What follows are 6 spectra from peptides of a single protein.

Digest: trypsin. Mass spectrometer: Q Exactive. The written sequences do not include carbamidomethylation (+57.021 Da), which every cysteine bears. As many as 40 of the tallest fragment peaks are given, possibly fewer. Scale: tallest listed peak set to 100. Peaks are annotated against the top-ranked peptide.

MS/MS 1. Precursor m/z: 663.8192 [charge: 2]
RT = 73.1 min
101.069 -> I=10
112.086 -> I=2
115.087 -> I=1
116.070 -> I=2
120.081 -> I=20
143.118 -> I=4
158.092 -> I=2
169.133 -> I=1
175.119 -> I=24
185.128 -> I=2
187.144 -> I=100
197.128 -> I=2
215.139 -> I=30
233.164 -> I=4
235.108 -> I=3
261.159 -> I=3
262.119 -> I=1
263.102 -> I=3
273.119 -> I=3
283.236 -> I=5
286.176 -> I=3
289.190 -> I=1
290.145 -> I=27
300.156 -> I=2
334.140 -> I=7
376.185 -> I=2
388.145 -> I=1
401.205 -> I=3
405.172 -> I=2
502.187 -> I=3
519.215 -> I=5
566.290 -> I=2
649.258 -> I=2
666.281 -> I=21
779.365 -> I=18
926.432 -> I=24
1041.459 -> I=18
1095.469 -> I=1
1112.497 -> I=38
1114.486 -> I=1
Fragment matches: 187.144 [a2], 1112.497 [y9], 215.139 [b2], 290.145 [y2], 926.432 [y7], 175.119 [y1], 666.281 [y5], 120.081 [F immonium], 779.365 [y6], 1041.459 [y8], 334.140 [ADF internal], 519.215 [y4], 233.164 [FL-CO internal], 263.102 [DF internal], 235.108 [DF-CO internal], 261.159 [FL internal], 401.205 [b4], 273.119 [y2-NH3], 286.176 [b3], 502.187 [y4-NH3], 158.092 [y1-NH3], 649.258 [y5-NH3], 405.172 [y3], 376.185 [DFL internal], 300.156 [LAD internal], 112.086 [R-NH3 immonium], 197.128 [b2-H2O], 185.128 [LA internal], 1095.469 [y9-NH3], 388.145 [y3-NH3], 262.119 [FN internal]
Best match: TLADFLFNDDR, probability 99%

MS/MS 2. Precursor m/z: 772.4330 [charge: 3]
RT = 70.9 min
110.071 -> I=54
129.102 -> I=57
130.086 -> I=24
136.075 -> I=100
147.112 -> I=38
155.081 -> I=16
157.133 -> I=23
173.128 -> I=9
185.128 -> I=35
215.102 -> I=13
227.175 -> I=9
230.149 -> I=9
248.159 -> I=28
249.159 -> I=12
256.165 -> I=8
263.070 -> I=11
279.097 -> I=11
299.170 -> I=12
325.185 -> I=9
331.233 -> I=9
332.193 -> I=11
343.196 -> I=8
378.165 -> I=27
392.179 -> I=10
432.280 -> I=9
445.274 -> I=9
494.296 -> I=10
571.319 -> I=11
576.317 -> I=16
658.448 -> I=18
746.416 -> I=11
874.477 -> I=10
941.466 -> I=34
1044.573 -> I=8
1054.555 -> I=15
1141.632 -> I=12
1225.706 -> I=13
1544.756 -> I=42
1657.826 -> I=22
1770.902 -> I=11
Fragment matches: 136.075 [Y immonium], 129.102 [y1-H2O], 110.071 [H immonium], 1544.756 [b14], 147.112 [y1], 185.128 [b2], 248.159 [y2], 130.086 [y1-NH3], 157.133 [a2], 1657.826 [b15], 658.448 [y6], 1225.706 [y11], 392.179 [EYV internal], 325.185 [b4-H2O], 230.149 [y2-H2O], 227.175 [IL internal], 432.280 [y4], 343.196 [b4], 256.165 [b3]
Best match: IAASLKDEYVSTEHILLALTK, probability 99%
Apparently also in the isolation window: M[+15.9949]DSEGVNSLLNPGIQAVMIGQK, charge 3, m/z 773.06; its peaks: 263.070 [b2], 332.193 [y3], 445.274 [y4], 576.317 [y5], 746.416 [y7], 874.477 [y8], 1141.632 [y11]

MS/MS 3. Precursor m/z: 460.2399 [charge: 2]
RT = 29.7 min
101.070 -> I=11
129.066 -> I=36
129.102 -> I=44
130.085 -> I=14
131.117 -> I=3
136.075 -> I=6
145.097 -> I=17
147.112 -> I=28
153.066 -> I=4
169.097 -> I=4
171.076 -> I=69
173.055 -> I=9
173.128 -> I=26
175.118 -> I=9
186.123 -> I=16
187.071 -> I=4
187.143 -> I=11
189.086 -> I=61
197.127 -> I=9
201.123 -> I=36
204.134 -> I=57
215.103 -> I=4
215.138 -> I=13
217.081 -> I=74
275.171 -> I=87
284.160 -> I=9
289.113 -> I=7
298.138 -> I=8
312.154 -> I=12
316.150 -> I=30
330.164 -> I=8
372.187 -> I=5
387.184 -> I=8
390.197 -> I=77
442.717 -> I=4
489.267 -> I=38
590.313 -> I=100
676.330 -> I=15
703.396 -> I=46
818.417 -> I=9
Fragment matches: 590.313 [y6], 275.171 [y3], 390.197 [y4], 217.081 [b2], 189.086 [a2], 204.134 [y2], 703.396 [y7], 129.102 [y1-H2O], 489.267 [y5], 129.066 [AG internal], 201.123 [TV internal], 316.150 [TVD internal], 147.112 [y1], 173.128 [TV-CO internal], 186.123 [y2-H2O], 130.085 [y1-NH3], 215.138 [IT internal], 312.154 [b3-H2O], 187.143 [IT-CO internal], 101.070 [AG-CO internal], 818.417 [y8], 197.127 [IT-H2O internal], 330.164 [b3], 298.138 [TVD-H2O internal], 387.184 [TVDA internal], 372.187 [y4-H2O], 215.103 [VD internal], 187.071 [DA internal]
Best match: TDITVDAGK, probability 99%

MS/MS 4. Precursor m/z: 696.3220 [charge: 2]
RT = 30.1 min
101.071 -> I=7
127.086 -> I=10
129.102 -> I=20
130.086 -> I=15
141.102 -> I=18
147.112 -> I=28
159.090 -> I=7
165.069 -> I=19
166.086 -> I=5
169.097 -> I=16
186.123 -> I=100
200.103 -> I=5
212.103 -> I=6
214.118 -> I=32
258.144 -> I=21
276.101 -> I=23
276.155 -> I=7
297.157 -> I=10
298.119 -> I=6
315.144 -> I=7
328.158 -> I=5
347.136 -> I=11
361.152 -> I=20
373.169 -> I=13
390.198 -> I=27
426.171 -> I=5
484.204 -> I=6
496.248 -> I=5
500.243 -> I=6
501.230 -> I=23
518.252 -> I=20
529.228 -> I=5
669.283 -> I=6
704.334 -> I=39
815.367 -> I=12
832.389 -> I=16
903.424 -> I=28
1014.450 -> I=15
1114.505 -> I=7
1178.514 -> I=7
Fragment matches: 186.123 [a2], 704.334 [y5], 214.118 [b2], 147.112 [y1], 903.424 [y7], 390.198 [y3], 276.101 [M[+15.9949]Q internal], 501.230 [y4-NH3], 258.144 [y2-H2O], 361.152 [b3], 129.102 [y1-H2O], 518.252 [y4], 832.389 [y6], 130.086 [y1-NH3], 1014.450 [y8-NH3], 373.169 [y3-NH3], 815.367 [y6-NH3], 347.136 [M[+15.9949]QA internal], 297.157 [b3-CH4SO], 101.071 [Q immonium], 159.090 [W immonium], 1178.514 [y9], 315.144 [QW internal], 276.155 [y2], 500.243 [y4-H2O], 200.103 [QA internal], 496.248 [b5-CH4SO], 328.158 [QAQ internal]
Best match: NVM[+15.9949]QAQWQNEK, probability 99%

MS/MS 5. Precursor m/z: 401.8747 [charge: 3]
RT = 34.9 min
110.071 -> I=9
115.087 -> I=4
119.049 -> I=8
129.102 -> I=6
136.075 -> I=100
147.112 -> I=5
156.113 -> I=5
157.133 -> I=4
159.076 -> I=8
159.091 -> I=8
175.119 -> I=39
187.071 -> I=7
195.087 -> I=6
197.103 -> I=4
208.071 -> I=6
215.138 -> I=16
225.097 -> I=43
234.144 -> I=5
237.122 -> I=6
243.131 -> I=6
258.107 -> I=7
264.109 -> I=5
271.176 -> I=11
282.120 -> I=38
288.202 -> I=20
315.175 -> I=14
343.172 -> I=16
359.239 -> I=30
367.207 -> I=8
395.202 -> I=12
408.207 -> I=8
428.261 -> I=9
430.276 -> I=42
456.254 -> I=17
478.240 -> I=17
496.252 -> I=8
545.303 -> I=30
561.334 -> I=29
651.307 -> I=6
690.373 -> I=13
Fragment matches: 136.075 [Y immonium], 225.097 [b2], 430.276 [y4], 175.119 [y1], 282.120 [b3], 545.303 [y5], 359.239 [y3], 288.202 [y2], 478.240 [b5-H2O], 215.138 [IT internal], 395.202 [b4], 271.176 [y2-NH3], 110.071 [H immonium], 496.252 [b5], 159.076 [DA-CO internal], 367.207 [a4], 187.071 [DA internal], 258.107 [DAA internal], 195.087 [HG internal], 264.109 [b3-H2O], 197.103 [a2]
Best match: SHGITYDAALR, probability 99%
Apparently also in the isolation window: RGELVGWSSSK, charge 3, m/z 402.55; its peaks: 147.112 [y1], 234.144 [y2], 343.172 [b3], 408.207 [y4], 456.254 [b4], 651.307 [y6]

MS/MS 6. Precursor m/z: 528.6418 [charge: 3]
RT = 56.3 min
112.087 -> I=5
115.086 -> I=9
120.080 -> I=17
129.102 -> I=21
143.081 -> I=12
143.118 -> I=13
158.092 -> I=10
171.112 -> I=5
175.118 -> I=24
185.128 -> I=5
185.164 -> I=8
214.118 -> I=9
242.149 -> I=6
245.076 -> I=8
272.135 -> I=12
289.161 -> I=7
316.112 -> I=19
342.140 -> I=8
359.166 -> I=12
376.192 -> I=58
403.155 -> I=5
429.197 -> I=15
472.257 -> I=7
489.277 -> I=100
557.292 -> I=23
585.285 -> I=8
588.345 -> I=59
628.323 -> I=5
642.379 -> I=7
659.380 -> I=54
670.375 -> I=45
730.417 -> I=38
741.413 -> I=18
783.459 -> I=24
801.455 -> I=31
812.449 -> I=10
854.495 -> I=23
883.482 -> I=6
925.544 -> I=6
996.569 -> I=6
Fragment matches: 489.277 [y4], 588.345 [y5], 376.192 [y3], 659.380 [y6], 670.375 [b6], 730.417 [y7], 801.455 [y8], 783.459 [b7], 175.118 [y1], 854.495 [b8], 557.292 [b5], 316.112 [DEA internal], 429.197 [DEAL internal], 143.118 [AV-CO internal], 359.166 [y3-NH3], 272.135 [y2-NH3], 143.081 [AA internal], 158.092 [y1-NH3], 115.086 [AA-CO internal], 214.118 [AAA internal], 245.076 [DE internal], 642.379 [a6], 289.161 [y2], 996.569 [b10], 242.149 [AAV internal], 171.112 [AV internal], 185.128 [AL internal], 112.087 [R-NH3 immonium]
Best match: IKDEALIAAAVLSNR, probability 98%

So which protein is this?
Chaperone protein ClpB (clpB, A0AA87TF51, Treponema medium).

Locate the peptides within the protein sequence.
IAASLKDEYVSTEHILLALTK (97-117), SHGITYDAALR (128-138), IKDEALIAAAVLSNR (365-379), NVMQAQWQNEK (456-466), TLADFLFNDDR (621-631), TDITVDAGK (843-851).

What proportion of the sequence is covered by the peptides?
78 of 858 residues, which is 9%.